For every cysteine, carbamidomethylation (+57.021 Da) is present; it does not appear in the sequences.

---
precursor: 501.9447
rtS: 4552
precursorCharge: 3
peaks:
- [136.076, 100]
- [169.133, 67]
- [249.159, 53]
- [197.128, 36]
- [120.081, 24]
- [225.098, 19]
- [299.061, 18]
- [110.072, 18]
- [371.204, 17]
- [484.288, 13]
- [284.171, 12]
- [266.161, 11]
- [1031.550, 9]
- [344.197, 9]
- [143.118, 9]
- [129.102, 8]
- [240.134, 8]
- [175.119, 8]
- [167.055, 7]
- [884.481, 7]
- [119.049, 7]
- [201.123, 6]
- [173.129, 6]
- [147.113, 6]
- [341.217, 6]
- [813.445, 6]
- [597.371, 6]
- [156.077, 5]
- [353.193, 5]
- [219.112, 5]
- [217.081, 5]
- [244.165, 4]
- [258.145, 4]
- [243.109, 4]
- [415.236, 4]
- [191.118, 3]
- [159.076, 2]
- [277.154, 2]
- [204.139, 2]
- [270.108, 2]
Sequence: YIPVFASEILSHK, high
Molecular formula: C72H110N16O19
Error: -0.7 ppm
Matched intensity: 84%
Bond coverage: 9 of 12
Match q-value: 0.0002
Protein: Carboxypeptidase Y (PRC1, P00729)
Position in protein: 262-274
Organism: Saccharomyces cerevisiae
Residues the ladder does not order: Y1-I2, P3-V4, S7-E8
Ions assigned: 136.076 immonium Y, 169.133 int. PV-CO, 249.159 a2, 197.128 int. PV, 120.081 immonium F, 225.098 int. SH, 110.072 immonium H, 371.204 y3, 484.288 y4, 284.171 y2, 266.161 y2-H2O, 1031.550 y9, 344.197 int. PVF, 129.102 y1-H2O, 884.481 y8, 201.123 int. LS, 173.129 int. LS-CO, 147.113 y1, 813.445 y7, 597.371 y5, 353.193 y3-H2O, 219.112 int. FA, 217.081 int. SE, 415.236 int. PVFA, 191.118 int. FA-CO, 159.076 int. AS, 277.154 b2

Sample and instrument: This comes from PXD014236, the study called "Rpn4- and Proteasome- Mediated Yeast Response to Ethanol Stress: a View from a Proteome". This sample is of Saccharomyces cerevisiae origin. Sample conditions: medium: YPD. Digestion protease: trypsin. MS/MS acquired on Q Exactive HF.